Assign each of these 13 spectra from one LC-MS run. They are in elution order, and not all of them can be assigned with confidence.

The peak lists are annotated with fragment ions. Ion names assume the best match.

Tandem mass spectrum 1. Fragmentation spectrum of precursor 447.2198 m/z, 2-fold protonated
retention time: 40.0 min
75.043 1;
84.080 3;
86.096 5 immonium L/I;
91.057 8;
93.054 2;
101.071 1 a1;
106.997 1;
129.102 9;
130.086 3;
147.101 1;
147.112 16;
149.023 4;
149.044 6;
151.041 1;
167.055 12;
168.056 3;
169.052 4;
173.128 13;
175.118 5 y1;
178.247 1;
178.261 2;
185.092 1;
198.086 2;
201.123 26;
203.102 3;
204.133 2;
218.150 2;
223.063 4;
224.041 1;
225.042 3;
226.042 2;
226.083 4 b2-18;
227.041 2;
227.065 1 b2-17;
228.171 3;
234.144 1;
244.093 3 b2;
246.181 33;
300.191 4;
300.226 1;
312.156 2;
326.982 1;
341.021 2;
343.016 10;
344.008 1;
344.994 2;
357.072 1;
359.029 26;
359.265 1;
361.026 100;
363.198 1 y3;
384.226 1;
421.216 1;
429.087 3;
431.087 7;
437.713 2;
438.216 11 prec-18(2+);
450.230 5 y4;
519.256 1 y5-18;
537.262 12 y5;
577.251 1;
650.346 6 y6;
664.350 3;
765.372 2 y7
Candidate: QDISSSTR, 90%
Precursor error: +0.0 ppm
Neutral mass: 892.425 Da
Residues the ladder does not order: S6-T7

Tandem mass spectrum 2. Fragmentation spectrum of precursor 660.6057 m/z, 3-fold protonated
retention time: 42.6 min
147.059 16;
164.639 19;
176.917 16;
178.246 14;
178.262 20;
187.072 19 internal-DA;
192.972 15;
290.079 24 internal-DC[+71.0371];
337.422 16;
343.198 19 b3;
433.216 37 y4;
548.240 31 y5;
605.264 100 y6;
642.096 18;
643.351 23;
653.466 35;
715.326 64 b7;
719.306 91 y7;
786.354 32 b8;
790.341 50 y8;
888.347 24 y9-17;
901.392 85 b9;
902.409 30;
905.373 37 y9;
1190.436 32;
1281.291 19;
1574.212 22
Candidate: KVDADADADC[+71.0371]DANGDSNGR, 90%
Neutral mass: 1978.795 Da

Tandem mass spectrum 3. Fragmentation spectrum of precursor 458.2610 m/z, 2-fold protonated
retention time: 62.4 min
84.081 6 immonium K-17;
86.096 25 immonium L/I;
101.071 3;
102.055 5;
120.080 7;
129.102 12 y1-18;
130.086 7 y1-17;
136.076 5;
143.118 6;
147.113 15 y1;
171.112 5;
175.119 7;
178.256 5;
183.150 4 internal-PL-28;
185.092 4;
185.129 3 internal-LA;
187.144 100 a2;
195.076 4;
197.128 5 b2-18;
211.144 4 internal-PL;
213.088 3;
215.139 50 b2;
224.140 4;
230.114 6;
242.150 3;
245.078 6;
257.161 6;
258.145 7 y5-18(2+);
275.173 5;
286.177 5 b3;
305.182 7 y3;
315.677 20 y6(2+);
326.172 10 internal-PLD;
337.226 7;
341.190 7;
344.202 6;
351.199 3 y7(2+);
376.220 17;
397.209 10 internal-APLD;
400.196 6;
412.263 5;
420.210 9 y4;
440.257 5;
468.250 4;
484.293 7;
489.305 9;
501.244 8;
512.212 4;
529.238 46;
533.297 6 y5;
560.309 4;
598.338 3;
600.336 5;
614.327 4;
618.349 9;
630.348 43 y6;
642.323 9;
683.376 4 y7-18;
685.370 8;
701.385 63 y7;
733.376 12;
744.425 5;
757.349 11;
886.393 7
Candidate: TLAPLDASK, 99%
Precursor error: +0.2 ppm
Neutral mass: 914.507 Da
Residues the ladder does not order: T1-L2, A7-S8

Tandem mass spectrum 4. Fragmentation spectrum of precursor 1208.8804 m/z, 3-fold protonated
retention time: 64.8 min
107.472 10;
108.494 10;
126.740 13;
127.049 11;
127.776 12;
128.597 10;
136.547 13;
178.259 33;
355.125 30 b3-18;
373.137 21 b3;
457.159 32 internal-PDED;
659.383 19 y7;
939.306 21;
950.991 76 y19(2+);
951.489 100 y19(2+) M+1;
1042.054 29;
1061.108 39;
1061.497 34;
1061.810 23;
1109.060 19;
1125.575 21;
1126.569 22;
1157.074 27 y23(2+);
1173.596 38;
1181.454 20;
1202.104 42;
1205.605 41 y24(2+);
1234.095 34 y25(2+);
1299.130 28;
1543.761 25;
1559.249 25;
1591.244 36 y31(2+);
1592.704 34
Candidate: EDQAPDEDEEGPPPAM(+15.99)PARPTATTETTDATAAAVR, 60%
Neutral mass: 3623.619 Da

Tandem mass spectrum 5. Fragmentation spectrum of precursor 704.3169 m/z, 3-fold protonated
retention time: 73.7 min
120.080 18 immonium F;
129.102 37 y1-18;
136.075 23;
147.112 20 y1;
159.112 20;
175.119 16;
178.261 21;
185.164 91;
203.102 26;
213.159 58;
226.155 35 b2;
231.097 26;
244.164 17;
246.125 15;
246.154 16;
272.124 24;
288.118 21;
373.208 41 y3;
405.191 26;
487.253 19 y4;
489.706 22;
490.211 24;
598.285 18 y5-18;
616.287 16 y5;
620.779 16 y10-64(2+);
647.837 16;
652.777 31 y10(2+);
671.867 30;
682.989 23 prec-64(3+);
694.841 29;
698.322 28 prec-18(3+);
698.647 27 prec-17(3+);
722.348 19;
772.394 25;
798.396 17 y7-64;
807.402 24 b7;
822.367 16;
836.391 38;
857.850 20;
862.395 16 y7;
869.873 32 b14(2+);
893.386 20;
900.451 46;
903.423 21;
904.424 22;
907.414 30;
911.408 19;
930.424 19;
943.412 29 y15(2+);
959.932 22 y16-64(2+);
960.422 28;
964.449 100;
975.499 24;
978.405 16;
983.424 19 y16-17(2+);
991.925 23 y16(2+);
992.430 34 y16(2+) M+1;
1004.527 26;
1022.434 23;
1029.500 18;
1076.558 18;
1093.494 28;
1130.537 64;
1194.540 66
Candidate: KPTAFFDC[+71.0371]HMM[+15.9949]VENPEK, 80%; or KPTAFFDC[+71.0371]HM[+15.9949]MVENPEK, 5%
The fragments leave the site open.
Neutral mass: 2109.929 Da

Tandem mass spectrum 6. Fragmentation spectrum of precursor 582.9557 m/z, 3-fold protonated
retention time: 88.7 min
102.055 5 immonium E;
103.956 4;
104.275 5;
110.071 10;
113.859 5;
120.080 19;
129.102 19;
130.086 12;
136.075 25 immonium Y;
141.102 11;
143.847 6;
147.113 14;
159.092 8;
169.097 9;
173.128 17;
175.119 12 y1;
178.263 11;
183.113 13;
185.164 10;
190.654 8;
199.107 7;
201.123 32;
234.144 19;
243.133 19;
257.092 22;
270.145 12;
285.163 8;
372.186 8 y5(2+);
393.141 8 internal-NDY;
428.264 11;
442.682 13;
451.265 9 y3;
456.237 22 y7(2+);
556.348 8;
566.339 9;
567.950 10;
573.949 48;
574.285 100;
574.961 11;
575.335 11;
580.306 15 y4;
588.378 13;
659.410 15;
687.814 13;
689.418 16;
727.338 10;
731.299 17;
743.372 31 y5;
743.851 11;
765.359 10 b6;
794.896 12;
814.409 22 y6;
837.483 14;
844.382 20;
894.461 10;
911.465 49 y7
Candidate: MKNDYLAPAYEYLR, 99%
Precursor error: +0.3 ppm
Neutral mass: 1745.845 Da
Residues the ladder does not order: M1-L6, Y12-L13

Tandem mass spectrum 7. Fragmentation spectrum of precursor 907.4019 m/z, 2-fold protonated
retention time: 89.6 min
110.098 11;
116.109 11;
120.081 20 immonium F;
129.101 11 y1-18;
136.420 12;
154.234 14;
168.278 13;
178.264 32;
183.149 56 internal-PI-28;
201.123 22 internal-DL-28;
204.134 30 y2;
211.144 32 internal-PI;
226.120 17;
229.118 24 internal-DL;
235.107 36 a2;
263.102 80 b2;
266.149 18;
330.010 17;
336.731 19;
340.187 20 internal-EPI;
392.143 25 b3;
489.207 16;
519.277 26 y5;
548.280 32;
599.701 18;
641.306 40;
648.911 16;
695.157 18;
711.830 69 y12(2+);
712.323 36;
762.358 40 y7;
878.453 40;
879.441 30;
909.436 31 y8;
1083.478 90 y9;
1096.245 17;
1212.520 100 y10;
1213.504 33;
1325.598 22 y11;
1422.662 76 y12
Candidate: FDEPIEC[+71.0371]FNESDLGK, 90%
Neutral mass: 1812.789 Da

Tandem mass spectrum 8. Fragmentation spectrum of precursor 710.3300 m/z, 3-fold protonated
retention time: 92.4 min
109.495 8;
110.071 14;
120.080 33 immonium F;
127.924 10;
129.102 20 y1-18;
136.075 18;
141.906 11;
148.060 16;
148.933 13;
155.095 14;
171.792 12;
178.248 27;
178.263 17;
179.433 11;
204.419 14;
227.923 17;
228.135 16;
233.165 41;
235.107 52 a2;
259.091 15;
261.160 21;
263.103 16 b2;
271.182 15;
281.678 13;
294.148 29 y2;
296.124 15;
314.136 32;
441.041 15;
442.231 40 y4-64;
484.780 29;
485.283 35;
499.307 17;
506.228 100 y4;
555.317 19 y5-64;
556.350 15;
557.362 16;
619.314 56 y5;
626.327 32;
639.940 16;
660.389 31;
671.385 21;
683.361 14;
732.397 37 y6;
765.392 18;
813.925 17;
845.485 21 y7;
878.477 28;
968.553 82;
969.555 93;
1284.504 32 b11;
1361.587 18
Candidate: DFSEENKDDGFLILPDM(+15.99)K, 90%
Precursor error: +0.5 ppm
Neutral mass: 2127.968 Da
Residues the ladder does not order: D1-F2, S3-F11, P15-D16, M17-K18

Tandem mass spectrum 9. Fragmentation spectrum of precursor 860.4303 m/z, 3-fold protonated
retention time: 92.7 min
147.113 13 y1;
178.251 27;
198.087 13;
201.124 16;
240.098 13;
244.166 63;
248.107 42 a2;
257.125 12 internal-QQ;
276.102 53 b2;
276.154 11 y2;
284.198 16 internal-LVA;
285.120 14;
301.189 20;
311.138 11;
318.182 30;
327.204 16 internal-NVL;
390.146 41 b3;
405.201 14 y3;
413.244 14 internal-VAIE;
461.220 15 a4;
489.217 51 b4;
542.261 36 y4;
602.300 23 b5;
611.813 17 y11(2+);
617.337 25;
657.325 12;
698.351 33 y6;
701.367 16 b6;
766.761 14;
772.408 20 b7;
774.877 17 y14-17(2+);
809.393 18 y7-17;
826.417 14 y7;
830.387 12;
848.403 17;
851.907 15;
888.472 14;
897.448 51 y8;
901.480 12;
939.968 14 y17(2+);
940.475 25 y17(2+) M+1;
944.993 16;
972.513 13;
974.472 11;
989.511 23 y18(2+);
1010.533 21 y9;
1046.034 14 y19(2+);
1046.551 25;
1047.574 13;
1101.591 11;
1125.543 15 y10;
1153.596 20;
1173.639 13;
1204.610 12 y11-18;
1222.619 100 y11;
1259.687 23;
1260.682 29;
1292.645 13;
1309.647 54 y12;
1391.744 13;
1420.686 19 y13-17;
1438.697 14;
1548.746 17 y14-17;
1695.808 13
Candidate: TC[+71.0371]NVLVAIEQQSPDIAQGVHEEK, 90%
Neutral mass: 2578.269 Da

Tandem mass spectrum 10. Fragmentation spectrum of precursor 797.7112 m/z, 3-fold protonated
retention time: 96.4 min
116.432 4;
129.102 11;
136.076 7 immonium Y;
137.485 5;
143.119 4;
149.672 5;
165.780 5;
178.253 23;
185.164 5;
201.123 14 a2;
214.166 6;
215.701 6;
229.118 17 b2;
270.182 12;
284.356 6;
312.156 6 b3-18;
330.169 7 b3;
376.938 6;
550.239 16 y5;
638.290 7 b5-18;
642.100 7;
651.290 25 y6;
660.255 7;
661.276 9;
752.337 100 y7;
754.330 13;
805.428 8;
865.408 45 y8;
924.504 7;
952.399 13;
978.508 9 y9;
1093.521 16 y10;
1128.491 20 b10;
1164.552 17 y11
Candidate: VETYYQESAGVADLITTC[+71.0371]SGGR, 90%
Neutral mass: 2390.112 Da

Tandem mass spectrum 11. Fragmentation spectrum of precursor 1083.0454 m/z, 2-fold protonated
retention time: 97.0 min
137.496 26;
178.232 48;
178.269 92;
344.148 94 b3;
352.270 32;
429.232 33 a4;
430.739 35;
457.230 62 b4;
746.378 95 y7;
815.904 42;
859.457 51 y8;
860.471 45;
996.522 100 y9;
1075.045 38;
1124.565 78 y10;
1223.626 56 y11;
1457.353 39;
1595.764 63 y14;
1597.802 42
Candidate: IDDIIDQEVQHLSGGELQR, 90%
Precursor error: +0.1 ppm
Neutral mass: 2164.076 Da
Residues the ladder does not order: I1-D3, D6-E8, S13-R19

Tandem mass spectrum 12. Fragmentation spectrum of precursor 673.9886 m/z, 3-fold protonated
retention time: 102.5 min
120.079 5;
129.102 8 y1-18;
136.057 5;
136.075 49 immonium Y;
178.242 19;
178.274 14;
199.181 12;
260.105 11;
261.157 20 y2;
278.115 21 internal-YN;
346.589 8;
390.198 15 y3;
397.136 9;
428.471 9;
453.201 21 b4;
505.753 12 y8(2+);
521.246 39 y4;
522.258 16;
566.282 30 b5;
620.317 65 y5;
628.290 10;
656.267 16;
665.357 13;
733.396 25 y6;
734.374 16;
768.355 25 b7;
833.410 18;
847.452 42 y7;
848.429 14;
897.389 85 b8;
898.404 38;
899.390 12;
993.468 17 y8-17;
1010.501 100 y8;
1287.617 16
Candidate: HAPM(+15.99)ISDEIYNIVMENK, 99%
Precursor error: -0.1 ppm
Neutral mass: 2018.944 Da
Residues the ladder does not order: H1-M4, S6-D7, N16-K17

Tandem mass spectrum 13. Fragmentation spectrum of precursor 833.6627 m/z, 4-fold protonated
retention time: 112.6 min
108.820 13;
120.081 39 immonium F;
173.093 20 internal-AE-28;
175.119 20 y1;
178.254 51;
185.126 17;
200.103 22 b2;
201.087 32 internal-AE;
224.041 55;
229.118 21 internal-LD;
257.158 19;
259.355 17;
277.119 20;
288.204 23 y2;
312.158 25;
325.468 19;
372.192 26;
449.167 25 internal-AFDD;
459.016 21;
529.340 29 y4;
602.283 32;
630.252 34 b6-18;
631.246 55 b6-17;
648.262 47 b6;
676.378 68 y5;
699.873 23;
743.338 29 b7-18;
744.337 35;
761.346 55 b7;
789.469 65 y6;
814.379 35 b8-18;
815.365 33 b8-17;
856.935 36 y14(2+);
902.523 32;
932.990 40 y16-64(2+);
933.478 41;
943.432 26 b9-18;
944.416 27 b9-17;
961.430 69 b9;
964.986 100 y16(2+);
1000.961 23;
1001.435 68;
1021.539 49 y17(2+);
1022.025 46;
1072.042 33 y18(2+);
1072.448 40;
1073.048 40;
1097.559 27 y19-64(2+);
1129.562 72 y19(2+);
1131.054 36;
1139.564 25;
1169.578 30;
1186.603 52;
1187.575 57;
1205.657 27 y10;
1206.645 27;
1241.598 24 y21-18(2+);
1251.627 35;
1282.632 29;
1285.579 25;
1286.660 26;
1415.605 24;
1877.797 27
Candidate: QAFDDAIAELDTLSEESYKDSTLIM(+15.99)QLLR, 99%
Precursor error: +1.2 ppm
Neutral mass: 3330.622 Da
Residues the ladder does not order: Q1-A2, F3-A6, A8-E9, S14-E15, E16-K19, D20-L23, Q26-L27

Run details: Sample conditions: organism: Saccharomyces cerevisiae. The proteins had been digested by trypsin. Fragment ions were generated by HCD.